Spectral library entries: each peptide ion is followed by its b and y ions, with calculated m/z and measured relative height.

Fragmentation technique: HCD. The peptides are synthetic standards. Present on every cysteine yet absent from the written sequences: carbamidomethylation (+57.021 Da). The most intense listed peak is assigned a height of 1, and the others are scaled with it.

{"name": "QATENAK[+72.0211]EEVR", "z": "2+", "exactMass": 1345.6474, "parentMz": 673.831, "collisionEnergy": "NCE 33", "m_z": [175.119,200.103,274.187,301.151,403.230,430.193,532.273,537.241,574.283,609.802,732.389,803.426,917.469,1046.511,1147.559,1218.596], "intensity": [0.53,0.25,0.44,0.06,0.20,0.05,0.48,0.03,0.24,0.07,0.66,0.59,0.70,0.35,1.00,0.19], "label": ["y1","b2","y2","b3","y3","b4","y4","b9++","y9++","y10++","y5","y6","y7","y8","y9","y10"]}

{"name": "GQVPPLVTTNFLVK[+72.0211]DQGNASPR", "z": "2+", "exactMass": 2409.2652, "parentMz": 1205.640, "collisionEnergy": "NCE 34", "m_z": [175.119,186.087,729.364,844.391,1044.507,1063.566,1143.575,1256.659,1403.728,1517.771,1719.866], "intensity": [0.55,0.53,0.41,0.20,0.53,1.00,0.23,0.26,0.23,0.27,0.43], "label": ["y1","b2","y7","y8","y9","y19++","y10","y11","y12","y13","y15"]}

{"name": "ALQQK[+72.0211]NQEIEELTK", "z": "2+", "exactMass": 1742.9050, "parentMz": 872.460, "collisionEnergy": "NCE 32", "m_z": [147.113,185.128,248.160,313.187,361.245,441.246,490.287,619.330,627.820,641.362,652.341,716.370,732.414,755.405,861.456,883.463,989.515,1012.506,1103.558,1125.590,1303.674,1383.675,1431.733,1496.759,1559.791,1597.807], "intensity": [0.55,0.71,0.93,0.62,0.44,0.38,0.51,0.77,0.02,0.30,0.01,0.05,0.47,0.11,0.39,0.05,0.28,0.06,1.00,0.01,0.53,0.03,0.34,0.01,0.04,0.01], "label": ["y1","b2","y2","b3","y3","b4","y4","y5","b10++","b5","y10++","y11++","y6","b6","y7","b7","y8","b8","y9","b9","y10","b11","y11","b12","y12","b13"]}

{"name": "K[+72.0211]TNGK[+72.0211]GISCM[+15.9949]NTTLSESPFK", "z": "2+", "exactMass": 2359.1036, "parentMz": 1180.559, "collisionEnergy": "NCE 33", "m_z": [147.113,294.181,302.171,391.234,416.214,473.235,478.266,673.352,694.341,807.425,908.472,1123.563], "intensity": [0.21,0.24,0.51,1.00,0.30,0.69,0.84,0.31,0.69,0.30,0.33,0.39], "label": ["y1","y2","b2","y3","b3","b4","y4","b5","y6","y7","y8","y10"]}

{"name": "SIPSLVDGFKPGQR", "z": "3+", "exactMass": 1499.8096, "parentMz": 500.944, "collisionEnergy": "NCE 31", "m_z": [175.119,201.123,298.176,303.178,360.199,385.208,395.222,452.735,457.252,498.292,502.270,558.812,585.347,602.328,650.854,732.415,789.437,904.464,1003.532,1116.616,1203.648], "intensity": [0.25,0.51,0.34,0.04,0.10,0.10,0.10,0.12,0.84,0.02,0.31,0.40,0.10,0.53,1.00,0.02,0.26,0.30,0.08,0.02,0.05], "label": ["y1","b2","b3","y2","y3","b4","y7++","y8++","y4","b5","y9++","y10++","y5","y11++","y12++","y6","y7","y8","y9","y10","y11"]}

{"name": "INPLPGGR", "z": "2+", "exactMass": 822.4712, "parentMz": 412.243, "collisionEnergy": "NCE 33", "m_z": [175.119,193.611,228.134,232.140,250.153,289.162,298.679,325.187,386.215,499.299,596.352], "intensity": [0.11,0.09,0.23,0.01,0.01,0.03,0.04,0.04,1.00,0.08,0.93], "label": ["y1","y4++","b2","y2","y5++","y3","y6++","b3","y4","y5","y6"]}

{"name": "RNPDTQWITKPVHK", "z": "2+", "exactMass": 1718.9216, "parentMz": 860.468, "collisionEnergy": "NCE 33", "m_z": [147.113,271.151,284.172,480.293,483.231,608.388,712.337,787.415,898.417,1011.501,1112.548,1237.705,1240.643,1436.765], "intensity": [0.12,0.16,0.67,0.69,0.42,0.11,0.12,0.80,0.13,0.26,0.13,0.13,1.00,0.32], "label": ["y1","b2","y2","y4","b4","y5","b6","b13++","b7","b8","b9","y10","b10","b12"]}

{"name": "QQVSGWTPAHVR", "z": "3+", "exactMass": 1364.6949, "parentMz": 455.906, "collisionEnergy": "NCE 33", "m_z": [175.119,206.127,257.124,274.187,290.172,340.696,411.246,433.735,482.283,579.336,680.384], "intensity": [1.00,0.03,0.04,0.05,0.18,0.04,0.16,0.09,0.19,0.91,0.18], "label": ["y1","y3++","b2","y2","y5++","y6++","y3","y7++","y4","y5","y6"]}

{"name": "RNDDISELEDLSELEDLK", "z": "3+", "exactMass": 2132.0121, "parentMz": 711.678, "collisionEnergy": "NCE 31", "m_z": [147.113,251.106,260.197,271.151,307.648,351.164,375.224,386.178,415.686,417.216,472.228,473.758,501.205,504.266,536.749,594.262,595.793,614.289,617.350,650.804,701.321,746.393,758.842,760.372,830.364,833.425,874.428,879.905,937.419,943.448,946.509,993.961,1061.536,1072.491,1187.517,1190.579,1300.602,1303.663,1387.634,1516.676], "intensity": [0.19,0.02,0.26,0.01,0.01,0.02,0.20,0.05,0.03,0.01,0.06,0.01,0.25,0.15,0.01,0.05,0.01,0.30,0.21,0.01,0.17,0.16,0.01,0.01,1.00,0.51,0.01,0.01,0.01,0.27,0.13,0.01,0.26,0.09,0.31,0.15,0.01,0.02,0.01,0.02], "label": ["y1","b4++","y2","b2","b5++","b6++","y3","b3","b7++","y7++","b8++","y8++","b4","y4","b9++","b10++","y10++","b5","y5","b11++","b6","y6","b13++","y13++","b7","y7","y15++","b15++","b16++","b8","y8","b17++","y9","b9","b10","y10","b11","y11","b12","b13"]}

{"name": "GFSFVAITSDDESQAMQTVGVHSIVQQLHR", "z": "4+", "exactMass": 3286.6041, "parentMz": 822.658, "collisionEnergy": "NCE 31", "m_z": [175.119,205.097,292.129,312.178,373.212,390.727,425.262,439.198,458.265,538.266,553.320,559.315,609.303,637.360,686.894,722.387,737.418,780.448,793.389,801.447,866.967,893.532,893.777,902.486,910.467,966.515,980.564,1010.031,1025.494,1038.505,1074.553,1117.623,1132.066,1154.531,1198.047,1233.095,1273.712,1283.619,1372.781,1375.680,1473.828], "intensity": [0.53,0.68,0.14,0.30,0.18,0.09,0.19,0.06,0.37,0.08,0.46,0.25,0.30,0.19,0.39,0.15,0.42,0.55,0.04,0.22,0.93,0.08,0.02,1.00,0.03,0.08,0.37,0.33,0.10,0.12,0.18,0.39,0.10,0.02,0.02,0.36,0.11,0.40,0.04,0.08,0.06], "label": ["y1","b2","b3","y2","y9+++","y6++","y3","b4","y12+++","b5","y4","y9++","b6","y11++","y12++","b7","y13++","y6","y21+++","y14++","y15++","y7","y24+++","y16++","b9","y17++","y8","y18++","b10","b29+++","y19++","y9","y20++","b22++","b23++","y22++","y11","y23++","y12","y25++","y13"]}

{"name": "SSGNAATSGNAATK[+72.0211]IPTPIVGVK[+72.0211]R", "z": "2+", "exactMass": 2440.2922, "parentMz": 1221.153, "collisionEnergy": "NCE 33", "m_z": [175.119,346.136,375.235,417.173,531.325,589.258,630.393,840.530,847.354,918.391,941.578,1038.631,1151.715,1351.831,1452.878,1523.916,1594.953,1766.017], "intensity": [0.18,0.02,0.05,0.05,0.16,0.02,0.11,0.19,0.03,0.04,0.03,1.00,0.22,0.07,0.10,0.09,0.03,0.03], "label": ["y1","b4","y2","b5","y4","b7","y5","y7","b10","b11","y8","y9","y10","y11","y12","y13","y14","y16"]}